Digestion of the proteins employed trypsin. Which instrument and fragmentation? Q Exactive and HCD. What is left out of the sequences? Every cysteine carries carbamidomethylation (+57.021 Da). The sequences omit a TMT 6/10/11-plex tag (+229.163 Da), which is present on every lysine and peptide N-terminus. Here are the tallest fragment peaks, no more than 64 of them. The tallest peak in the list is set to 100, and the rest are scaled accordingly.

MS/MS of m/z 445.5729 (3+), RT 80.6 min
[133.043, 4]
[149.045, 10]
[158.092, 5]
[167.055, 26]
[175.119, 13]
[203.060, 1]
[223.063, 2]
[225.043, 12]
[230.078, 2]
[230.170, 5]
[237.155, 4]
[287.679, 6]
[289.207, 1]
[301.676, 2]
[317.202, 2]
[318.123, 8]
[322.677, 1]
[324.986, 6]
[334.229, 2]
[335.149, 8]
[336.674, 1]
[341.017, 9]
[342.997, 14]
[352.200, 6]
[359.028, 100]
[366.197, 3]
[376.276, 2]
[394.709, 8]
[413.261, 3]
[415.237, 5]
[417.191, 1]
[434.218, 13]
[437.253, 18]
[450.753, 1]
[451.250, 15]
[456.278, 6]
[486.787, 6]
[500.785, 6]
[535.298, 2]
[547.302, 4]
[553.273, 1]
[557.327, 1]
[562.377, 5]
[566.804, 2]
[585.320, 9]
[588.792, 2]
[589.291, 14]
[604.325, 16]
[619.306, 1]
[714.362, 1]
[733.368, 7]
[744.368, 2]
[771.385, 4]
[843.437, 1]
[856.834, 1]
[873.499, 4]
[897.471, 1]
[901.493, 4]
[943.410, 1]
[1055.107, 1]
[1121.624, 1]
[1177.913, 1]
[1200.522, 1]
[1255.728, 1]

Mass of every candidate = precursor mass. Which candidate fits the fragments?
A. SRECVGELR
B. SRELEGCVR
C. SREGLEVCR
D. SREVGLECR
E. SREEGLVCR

E, namely SREEGLVCR. Matched b and y ions stand at 5 for A, 8 for B, 10 for C, 7 for D and 14 for E.

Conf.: 0.99
Ion assignments:
| m/z | ion |
|---|---|
| 604.33 | y5 |
| 451.25 | b6++ |
| 434.22 | y3 |
| 175.12 | y1 |
| 585.32 | b3-NH3 |
| 318.12 | y2-NH3 |
| 394.71 | b5++ |
| 335.15 | y2 |
| 733.37 | y6 |
| 500.79 | b7++ |
| 456.28 | b2-NH3 |
| 230.17 | intact tag |
| 158.09 | y1-NH3 |
| 133.04 | Imm-C(cam) |
| 901.49 | b6 |
| 237.16 | b2++ |
| 547.30 | y4 |
| 873.50 | a6 |
| 771.39 | b5-NH3 |
| 366.20 | b4++ |
| 301.68 | b3++ |
| 317.20 | b1 |
| 417.19 | y3-NH3 |
| 714.36 | b4-NH3 |
| 289.21 | a1 |